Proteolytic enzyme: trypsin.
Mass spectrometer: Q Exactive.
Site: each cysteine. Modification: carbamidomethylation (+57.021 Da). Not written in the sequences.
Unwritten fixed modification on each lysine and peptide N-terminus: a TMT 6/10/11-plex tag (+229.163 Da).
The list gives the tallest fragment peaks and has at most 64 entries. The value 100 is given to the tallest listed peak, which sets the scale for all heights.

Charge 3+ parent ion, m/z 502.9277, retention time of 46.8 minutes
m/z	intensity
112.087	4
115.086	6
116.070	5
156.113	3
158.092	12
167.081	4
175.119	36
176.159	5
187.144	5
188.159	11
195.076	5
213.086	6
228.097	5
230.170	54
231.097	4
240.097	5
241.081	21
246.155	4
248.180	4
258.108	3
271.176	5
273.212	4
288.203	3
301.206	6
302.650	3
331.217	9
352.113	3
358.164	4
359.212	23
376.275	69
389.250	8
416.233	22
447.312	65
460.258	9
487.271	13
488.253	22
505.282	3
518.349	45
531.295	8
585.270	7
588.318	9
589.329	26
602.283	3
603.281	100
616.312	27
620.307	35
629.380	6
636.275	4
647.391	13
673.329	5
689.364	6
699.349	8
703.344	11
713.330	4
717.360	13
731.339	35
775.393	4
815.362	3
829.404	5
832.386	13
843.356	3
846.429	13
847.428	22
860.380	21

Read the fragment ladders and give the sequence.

From precursor m/z 502.9277 and charge 3+, the neutral mass comes to 1505.761 Da.

y series | from C-terminus | start H2O + H+ (19.018):
y1 376.275: +357.257 = K(+229.16)
y2 447.312: +71.037 = A
y3 518.349: +71.037 = A
y4 647.391: +129.042 = E
Final y -> MH+: 859.38 = a gap of unknown composition

b ladder from the N-terminus, baseline proton = 1.007:
b1 359.212: +358.205 = E with the terminal +229.16
b2 488.253: +129.041 = E
b3 603.281: +115.028 = D
b4 731.339: +128.058 = Q
b5 860.380: +129.041 = E

The peptide that matches is EEDQEEAAK, with a calculated mass of 1505.762 Da.

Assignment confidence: 99%
Peak identities: 376.28 y1, 447.31 y2, 518.35 y3, 647.39 y4, 359.21 b1, 488.25 b2, 603.28 b3, 731.34 b4, 860.38 b5, 629.38 y4-H2O, 585.27 b3-H2O, 713.33 b4-H2O, 843.36 b5-NH3, 331.22 a1, 460.26 a2, 703.34 a4, 832.39 a5, 240.10 QE-H2O internal, 258.11 QE internal, 230.17 whole tag
Probably co-isolated: ADAETLR [z=2] - 175.12 y1, 288.20 y2, 389.25 y3, 416.23 b2, 487.27 b3, 589.33 y5, 616.31 b4, 717.36 b5